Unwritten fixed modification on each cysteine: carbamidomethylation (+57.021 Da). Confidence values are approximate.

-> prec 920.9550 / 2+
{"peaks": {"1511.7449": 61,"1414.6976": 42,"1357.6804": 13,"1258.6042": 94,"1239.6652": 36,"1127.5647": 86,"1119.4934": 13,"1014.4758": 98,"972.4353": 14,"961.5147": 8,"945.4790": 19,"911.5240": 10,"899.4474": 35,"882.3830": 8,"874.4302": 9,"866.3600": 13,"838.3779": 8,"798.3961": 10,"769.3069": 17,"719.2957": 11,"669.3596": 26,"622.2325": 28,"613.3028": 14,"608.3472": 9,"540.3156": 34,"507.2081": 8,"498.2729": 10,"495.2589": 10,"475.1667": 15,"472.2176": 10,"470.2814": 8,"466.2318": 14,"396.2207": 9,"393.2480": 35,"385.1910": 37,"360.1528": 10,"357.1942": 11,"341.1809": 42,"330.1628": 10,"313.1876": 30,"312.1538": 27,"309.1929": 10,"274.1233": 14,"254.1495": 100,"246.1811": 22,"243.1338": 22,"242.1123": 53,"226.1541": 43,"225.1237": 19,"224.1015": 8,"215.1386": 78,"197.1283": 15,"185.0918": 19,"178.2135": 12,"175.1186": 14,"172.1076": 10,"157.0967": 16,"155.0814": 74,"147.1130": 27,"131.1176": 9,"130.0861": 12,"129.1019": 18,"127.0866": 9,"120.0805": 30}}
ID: EISPGVMIDTEEFFVK
Conf.: 0.99
Formula: C84H129N17O27S | Error: -0.5 ppm | Bond coverage: 14 of 15 | Neutral mass: 1839.895 Da
Assigned peaks: 120.0805 -> imm. F; 127.0866 -> int(PG-CO); 129.1019 -> y1-H2O; 130.0861 -> y1-NH3; 147.1130 -> y1; 155.0814 -> int(PG); 157.0967 -> int(GV); 185.0918 -> int(SP); 215.1386 -> a2; 224.1015 -> int(SPG-H2O); 225.1237 -> b2-H2O; 242.1123 -> int(SPG); 243.1338 -> b2; 246.1811 -> y2; 254.1495 -> int(PGV); 312.1538 -> b3-H2O; 330.1628 -> b3; 341.1809 -> int(SPGV); 385.1910 -> int(PGVM); 393.2480 -> y3; 466.2318 -> b5-H2O; 475.1667 -> int(DTEE); 498.2729 -> int(PGVMI); 507.2081 -> int(TEEF); 540.3156 -> y4; 613.3028 -> int(PGVMID); 669.3596 -> y5; 798.3961 -> y6; 899.4474 -> y7; 1014.4758 -> y8; 1127.5647 -> y9; 1258.6042 -> y10; 1357.6804 -> y11; 1414.6976 -> y12; 1511.7449 -> y13

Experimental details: Proteolytic enzyme: trypsin. Instrument: Orbitrap Fusion Lumos.